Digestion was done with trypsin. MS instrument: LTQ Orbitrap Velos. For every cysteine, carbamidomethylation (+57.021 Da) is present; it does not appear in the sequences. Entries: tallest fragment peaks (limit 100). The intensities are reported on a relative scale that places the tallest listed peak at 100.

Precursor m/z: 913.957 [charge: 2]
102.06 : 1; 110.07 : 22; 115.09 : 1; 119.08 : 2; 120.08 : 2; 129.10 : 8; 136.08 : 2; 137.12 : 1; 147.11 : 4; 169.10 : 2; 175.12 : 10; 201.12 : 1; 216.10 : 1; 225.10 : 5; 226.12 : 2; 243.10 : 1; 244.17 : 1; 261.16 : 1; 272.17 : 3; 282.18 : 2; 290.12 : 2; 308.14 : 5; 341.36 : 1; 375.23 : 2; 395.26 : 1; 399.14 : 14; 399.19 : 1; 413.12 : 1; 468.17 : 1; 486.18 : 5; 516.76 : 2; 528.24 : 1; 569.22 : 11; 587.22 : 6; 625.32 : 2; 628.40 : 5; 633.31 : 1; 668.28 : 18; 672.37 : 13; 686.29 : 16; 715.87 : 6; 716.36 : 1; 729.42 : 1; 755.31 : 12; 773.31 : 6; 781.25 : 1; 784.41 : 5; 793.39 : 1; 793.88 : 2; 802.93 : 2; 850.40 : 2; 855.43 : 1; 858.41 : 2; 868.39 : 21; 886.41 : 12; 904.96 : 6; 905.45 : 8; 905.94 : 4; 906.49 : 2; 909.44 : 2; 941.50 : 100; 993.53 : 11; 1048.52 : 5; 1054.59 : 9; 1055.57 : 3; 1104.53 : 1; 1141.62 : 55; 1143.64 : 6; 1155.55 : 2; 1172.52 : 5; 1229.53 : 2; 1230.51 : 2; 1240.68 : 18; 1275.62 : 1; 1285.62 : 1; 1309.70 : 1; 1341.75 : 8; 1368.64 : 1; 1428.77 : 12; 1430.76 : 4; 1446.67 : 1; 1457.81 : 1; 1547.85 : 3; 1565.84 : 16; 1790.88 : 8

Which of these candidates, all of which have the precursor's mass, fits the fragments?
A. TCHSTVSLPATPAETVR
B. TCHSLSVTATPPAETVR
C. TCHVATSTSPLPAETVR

Answer: A (TCHSTVSLPATPAETVR).

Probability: 99%
Peak labels: 941.50 y9, 1141.62 y11, 110.07 immonium H, 868.39 b8-H2O, 668.28 b6-H2O, 1240.68 y12, 686.29 b6, 1565.84 y15, 399.14 b3, 672.37 y6, 886.41 b8, 755.31 b7-H2O, 1428.77 y14, 569.22 b5-H2O, 175.12 y1, 1054.59 y10, 905.45 p-H2O++ M+1, 587.22 b5, 904.96 p-H2O++, 486.18 b4, 225.10 int(HS), 282.18 int(LPA), 858.41 a8, 1155.55 b11, 375.23 y3, 169.10 int(PA), 399.19 int(TPAE), 102.06 immonium E, 201.12 int(TV), 468.17 b4-H2O